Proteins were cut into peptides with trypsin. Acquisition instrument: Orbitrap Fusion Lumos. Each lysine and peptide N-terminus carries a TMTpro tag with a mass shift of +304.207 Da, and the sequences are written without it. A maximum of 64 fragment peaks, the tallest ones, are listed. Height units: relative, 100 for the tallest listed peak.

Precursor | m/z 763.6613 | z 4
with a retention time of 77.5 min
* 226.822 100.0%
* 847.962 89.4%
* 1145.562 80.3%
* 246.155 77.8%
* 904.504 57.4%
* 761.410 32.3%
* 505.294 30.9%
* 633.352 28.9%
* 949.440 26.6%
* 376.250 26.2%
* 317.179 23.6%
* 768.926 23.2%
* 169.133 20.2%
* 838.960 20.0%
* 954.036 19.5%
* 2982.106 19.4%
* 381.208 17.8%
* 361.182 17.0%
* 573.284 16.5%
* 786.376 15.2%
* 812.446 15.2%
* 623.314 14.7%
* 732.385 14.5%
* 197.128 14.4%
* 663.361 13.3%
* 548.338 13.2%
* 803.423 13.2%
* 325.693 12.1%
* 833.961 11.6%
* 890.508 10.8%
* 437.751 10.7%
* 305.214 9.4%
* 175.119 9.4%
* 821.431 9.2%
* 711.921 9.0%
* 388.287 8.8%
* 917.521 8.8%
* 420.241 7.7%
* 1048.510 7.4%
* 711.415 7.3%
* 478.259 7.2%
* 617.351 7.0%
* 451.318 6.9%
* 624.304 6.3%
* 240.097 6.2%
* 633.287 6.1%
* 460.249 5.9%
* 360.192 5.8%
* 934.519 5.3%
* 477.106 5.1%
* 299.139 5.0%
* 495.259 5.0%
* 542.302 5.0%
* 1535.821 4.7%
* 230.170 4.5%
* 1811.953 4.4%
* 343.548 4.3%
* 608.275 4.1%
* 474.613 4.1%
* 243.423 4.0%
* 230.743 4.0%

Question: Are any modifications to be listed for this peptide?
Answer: Yes; deamidation on N19.

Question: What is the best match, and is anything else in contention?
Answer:
- AEQQLDKDSAIVPVYYYVN[Deamidated]AR - 0.99

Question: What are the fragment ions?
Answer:
VP-CO internal: 169.133
y_1: 175.119
VP internal: 197.128
y_2: 246.155
tag ion: 305.214
PVY internal: 360.192
y_3: 361.182
b_1: 376.250
y_4: 460.249
b_2: 505.294
DK internal: 548.338
y_9^2: 573.284
y_5: 623.314
b_3: 633.352
DKD internal: 663.361
b_7^2: 711.415
b_7^2+i: 711.921
b_4: 761.410
b_8^2: 768.926
y_6: 786.376
b_9^2: 812.446
b_10-H2O^2: 838.960
b_10^2: 847.962
b_11^2: 904.504
y_7: 949.440
b_12^2: 954.036
y_8: 1048.510
y_9: 1145.562

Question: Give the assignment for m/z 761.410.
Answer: Peak m/z 761.410 -> b_4: the first 4 residues (AEQQ), charge 1+.

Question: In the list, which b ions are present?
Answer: b1, b2, b3, b4, b7, b8, b9, b10, b11 and b12.

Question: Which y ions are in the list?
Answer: y1, y2, y3, y4, y5, y6, y7, y8 and y9.

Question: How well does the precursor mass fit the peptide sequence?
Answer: Against the calculated m/z of 763.6625, the error is -1.6 ppm.